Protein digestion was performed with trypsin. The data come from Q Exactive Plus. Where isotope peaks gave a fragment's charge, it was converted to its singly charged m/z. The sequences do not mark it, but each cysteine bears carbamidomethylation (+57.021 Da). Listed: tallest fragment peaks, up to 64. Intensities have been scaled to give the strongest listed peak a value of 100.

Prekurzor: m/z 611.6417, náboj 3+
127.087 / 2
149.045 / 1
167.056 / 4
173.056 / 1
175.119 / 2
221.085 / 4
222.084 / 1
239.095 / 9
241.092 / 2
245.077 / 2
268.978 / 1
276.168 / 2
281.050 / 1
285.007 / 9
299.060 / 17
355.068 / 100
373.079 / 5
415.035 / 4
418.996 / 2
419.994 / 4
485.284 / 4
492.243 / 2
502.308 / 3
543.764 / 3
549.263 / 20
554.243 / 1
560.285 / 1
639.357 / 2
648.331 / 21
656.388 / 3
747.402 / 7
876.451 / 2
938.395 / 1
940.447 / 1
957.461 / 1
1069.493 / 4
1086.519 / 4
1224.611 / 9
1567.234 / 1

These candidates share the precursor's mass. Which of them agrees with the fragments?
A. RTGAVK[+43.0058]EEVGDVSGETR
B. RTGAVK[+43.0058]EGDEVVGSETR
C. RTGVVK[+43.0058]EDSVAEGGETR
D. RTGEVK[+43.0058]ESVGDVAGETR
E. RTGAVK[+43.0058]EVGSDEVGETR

Select B (RTGAVK[+43.0058]EGDEVVGSETR). Count the b and y ions that match: 6 for A, 11 for B, 2 for C, 2 for D and 4 for E.

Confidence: 90%
Interpreted peaks: y1 at 175.119, y2 at 276.168, b5 at 485.284, y4 at 492.243, b10++ at 543.764, y5 at 549.263, b6-NH3 at 639.357, y6 at 648.331, b6 at 656.388, y7 at 747.402, y8 at 876.451, b9-NH3 at 940.447, b10-NH3 at 1069.493, b10 at 1086.519